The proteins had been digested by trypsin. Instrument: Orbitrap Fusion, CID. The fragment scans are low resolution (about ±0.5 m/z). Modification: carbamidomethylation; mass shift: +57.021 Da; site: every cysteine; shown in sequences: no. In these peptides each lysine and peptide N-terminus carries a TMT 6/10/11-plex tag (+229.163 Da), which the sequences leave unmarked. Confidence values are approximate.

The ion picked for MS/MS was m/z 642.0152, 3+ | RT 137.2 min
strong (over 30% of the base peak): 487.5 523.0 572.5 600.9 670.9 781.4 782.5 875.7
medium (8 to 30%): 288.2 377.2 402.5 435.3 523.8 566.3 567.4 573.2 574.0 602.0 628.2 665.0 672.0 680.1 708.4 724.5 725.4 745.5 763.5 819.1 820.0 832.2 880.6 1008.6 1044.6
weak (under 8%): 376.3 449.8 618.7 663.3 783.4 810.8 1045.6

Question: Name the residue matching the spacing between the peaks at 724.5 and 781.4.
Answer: With a residue mass of 57.0, glycine (G) matches the gap of 56.9.

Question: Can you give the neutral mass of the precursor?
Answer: 1923.024 Da, found by subtracting 1.00728 from the m/z and multiplying the difference by 3.

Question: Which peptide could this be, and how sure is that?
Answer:
1. FPQNSIGAVGSAMFLR | 99%

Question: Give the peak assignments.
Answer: y2 = 288.2 | y3 = 435.3 | y4 = 566.3 | y6 = 724.5 | y7 = 781.4 | y8 = 880.6 | y10 = 1008.6 | b1 = 377.2 | b7^2 = 487.5 | b8 = 1044.6 | b8^2 = 523.0 | b9^2 = 572.5 | b10^2 = 600.9 | b12^2 = 680.1 | b13^2 = 745.5 | b14^2 = 819.1 | b15^2 = 875.7 | y7-H2O = 763.5 | b12-H2O^2 = 670.9 | y4 M+1 = 567.4 | y6 M+1 = 725.4 | y7 M+1 = 782.5 | b8 M+1 = 1045.6